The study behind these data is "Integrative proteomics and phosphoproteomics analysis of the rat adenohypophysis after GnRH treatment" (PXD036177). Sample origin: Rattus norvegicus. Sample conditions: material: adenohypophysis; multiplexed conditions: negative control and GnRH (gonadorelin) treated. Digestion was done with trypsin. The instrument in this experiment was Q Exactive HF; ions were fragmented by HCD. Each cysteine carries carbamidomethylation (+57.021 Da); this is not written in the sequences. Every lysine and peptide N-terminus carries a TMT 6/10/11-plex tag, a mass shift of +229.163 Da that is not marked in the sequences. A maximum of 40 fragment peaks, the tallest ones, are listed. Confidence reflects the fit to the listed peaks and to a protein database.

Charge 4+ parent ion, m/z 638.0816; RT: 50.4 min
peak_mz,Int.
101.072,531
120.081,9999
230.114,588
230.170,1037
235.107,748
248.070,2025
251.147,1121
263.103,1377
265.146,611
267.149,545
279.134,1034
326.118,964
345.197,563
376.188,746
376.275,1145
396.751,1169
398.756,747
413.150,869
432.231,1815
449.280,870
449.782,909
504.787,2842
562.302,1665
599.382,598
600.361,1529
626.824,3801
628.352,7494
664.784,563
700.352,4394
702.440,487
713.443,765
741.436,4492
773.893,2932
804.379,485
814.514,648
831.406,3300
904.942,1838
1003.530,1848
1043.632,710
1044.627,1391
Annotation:
immonium F	120.081
tag ion	230.170
internal FD-CO	235.107
internal FD	263.103
b1	345.197
internal LFD	376.188
y1	376.275
y4(2+)	396.751
b2	432.231
y6(2+)	504.787
y7(2+)	562.302
y8(2+)	626.824
b4	628.352
y9(2+)	700.352
a5	713.443
b5	741.436
y10(2+)	773.893
y11(2+)	831.406
y12(2+)	904.942
b7	1003.530
Likeliest peptide: DSPVLFDFFEDSEPYRK
Estimated probability: 0.99
Mods: only the fixed ones
Elemental formula: C113[13C]8H175N23[15N]2O35
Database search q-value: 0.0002
Order taken from the database: P3-V4, S12-E13, P14-R16